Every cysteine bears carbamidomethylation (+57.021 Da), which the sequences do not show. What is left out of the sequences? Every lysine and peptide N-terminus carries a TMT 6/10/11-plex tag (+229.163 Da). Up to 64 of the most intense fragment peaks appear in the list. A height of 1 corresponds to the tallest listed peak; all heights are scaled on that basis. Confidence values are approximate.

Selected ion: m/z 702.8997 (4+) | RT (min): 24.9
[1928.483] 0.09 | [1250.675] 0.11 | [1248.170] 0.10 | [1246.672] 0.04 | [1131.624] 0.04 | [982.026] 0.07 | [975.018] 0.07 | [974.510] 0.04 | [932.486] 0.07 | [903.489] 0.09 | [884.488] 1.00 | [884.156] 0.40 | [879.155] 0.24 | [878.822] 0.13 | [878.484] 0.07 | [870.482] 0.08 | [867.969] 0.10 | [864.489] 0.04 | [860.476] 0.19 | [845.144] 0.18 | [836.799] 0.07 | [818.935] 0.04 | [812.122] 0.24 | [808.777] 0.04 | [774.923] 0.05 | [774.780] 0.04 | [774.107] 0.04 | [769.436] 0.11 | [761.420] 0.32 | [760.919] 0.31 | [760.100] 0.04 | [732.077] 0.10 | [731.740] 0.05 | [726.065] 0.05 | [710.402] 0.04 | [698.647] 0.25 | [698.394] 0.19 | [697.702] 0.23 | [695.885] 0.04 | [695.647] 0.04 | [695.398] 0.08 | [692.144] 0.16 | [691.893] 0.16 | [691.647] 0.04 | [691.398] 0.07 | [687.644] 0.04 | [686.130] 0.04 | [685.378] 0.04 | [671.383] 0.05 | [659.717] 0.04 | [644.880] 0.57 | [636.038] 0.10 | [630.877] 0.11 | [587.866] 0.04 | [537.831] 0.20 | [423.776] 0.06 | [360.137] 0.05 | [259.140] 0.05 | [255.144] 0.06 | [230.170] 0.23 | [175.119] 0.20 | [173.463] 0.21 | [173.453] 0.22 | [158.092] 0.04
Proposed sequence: ASTKVEVDMEKAESLQVTR (0.99)
Modified residues: only the fixed ones; Molecular formula: C112[13C]12H213N28[15N]3O39S; Bonds covered: 15 of 18; Protein match: Vesicle-fusing ATPase (NSF, P46459); Location: 459-477; Precursor neutral mass: 2807.570 Da; Stretches of unproven order: S2-T3, V7-D8, E13-S14
Labelled peaks: {"y1-NH3": 158.09, "y1": 175.12, "tag ion": 230.17, "y2-NH3": 259.14, "b4++": 423.78, "b6++": 537.83, "y9++": 630.88, "b11+++": 636.04, "b8++": 644.88, "b12+++": 659.72, "y10++": 695.40, "p-H2O++++": 698.39, "p-NH3++++": 698.65, "b9++": 710.40, "b14+++": 731.74, "b14+++ isotope": 732.08, "y11++": 760.92, "y11++ isotope": 761.42, "b15+++": 769.44, "y16+++": 774.11, "b10++": 774.92, "b16+++": 812.12, "y18+++": 836.80, "b17+++": 845.14, "y13++": 867.97, "b18+++": 878.82, "b18+++ isotope": 879.16, "y8": 903.49, "y14++": 932.49, "y15++": 982.03}

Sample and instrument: Organism: Homo sapiens. Sample details: material: sperm from semen; clinical group: normal. The protease used was trypsin. Spectra were recorded on Orbitrap Fusion using HCD fragmentation.